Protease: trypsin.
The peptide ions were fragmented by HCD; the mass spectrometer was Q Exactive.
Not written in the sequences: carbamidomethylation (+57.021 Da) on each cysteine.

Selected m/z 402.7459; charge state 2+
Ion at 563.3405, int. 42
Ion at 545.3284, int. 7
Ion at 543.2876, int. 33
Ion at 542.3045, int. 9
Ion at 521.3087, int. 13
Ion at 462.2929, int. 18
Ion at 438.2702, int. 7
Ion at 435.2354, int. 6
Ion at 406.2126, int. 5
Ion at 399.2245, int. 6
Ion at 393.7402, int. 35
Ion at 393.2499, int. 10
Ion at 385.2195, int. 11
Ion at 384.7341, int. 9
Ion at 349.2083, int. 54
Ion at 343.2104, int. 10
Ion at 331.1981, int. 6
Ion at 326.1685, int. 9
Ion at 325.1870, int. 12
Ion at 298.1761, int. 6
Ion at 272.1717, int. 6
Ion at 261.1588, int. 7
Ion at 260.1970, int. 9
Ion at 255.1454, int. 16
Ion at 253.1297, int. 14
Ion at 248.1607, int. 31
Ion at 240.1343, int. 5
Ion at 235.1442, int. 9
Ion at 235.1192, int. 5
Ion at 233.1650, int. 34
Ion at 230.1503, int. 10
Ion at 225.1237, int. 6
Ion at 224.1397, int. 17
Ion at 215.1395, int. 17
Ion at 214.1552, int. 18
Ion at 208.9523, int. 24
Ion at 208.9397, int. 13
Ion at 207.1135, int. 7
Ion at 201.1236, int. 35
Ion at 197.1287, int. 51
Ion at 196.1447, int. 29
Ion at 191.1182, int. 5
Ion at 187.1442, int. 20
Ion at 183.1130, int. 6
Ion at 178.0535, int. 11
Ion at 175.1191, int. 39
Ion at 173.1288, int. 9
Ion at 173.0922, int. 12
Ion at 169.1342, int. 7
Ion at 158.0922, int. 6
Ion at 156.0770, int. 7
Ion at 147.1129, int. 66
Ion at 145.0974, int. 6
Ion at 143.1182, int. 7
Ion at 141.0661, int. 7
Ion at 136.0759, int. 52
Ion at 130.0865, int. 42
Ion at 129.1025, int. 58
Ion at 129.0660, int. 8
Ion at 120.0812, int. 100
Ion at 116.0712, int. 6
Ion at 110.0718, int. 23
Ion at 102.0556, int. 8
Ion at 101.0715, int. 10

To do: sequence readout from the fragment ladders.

The precursor ion at m/z 402.7459 carries charge 2+, so its neutral mass is 803.477 Da.

Here is the y series, read from the C-terminus and starting from water plus a proton (19.018):
y1 147.1129: +128.0951 = K
y2 248.1607: +101.0478 = T
y3 349.2083: +101.0476 = T
y4 462.2929: +113.0846 = L/I
y5 563.3405: +101.0476 = T
Last y ion to MH+: 241.14 = a gap that could be L/I + Q

Together the steps give <gap 241.14>TLTTK, with each open stretch written as its mass. L stands for leucine or isoleucine, which have the same mass.

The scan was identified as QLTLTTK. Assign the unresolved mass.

- QL: calculated 241.143, observed 241.14
The whole peptide comes to 803.475 Da, against 803.477 measured.

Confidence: 99%
Matched peaks: 101.0715 a1 | 129.1025 y1-H2O | 130.0865 y1-NH3 | 147.1129 y1 | 214.1552 a2 | 224.1397 b2-H2O | 225.1237 b2-NH3 | 230.1503 y2-H2O | 248.1607 y2 | 325.1870 b3-H2O | 326.1685 b3-NH3 | 331.1981 y3-H2O | 349.2083 y3 | 393.7402 p-H2O^2 | 438.2702 b4-H2O | 462.2929 y4 | 545.3284 y5-H2O | 563.3405 y5